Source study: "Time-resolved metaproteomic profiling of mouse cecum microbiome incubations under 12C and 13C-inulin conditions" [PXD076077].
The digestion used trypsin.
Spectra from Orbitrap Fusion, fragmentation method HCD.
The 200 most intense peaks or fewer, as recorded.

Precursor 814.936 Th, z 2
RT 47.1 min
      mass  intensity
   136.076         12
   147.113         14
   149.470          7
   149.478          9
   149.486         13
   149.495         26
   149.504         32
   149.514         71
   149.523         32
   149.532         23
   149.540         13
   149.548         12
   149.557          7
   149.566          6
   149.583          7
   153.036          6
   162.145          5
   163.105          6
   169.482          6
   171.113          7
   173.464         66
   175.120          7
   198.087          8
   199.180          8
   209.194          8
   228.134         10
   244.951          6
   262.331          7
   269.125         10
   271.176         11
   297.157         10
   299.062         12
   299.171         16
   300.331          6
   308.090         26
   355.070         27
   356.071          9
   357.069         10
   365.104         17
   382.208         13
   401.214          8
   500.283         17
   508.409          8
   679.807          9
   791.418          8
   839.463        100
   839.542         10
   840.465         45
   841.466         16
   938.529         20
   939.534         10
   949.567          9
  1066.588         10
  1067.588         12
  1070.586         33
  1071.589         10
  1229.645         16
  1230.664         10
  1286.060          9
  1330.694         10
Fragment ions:
mz,ion
136.076,Y immonium
171.113,b2
228.134,b3
271.176,a4
299.171,b4
382.208,b5-18
401.214,y3
500.283,y4
839.463,y7
840.465,y7 13C
841.466,y7 13C2
938.529,y8
939.534,y8 13C
1066.588,y9
1067.588,y9 13C
1229.645,y10
1330.694,y11
Call: IGGATYQVPIEVRPE - 0.99
PTMs: none
Formula: C73H117N19O23
Calculated monoisotopic mass: 1627.8570 Da
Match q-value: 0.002
Observed mass: 1627.857 Da
Termini: one end was not made by the enzyme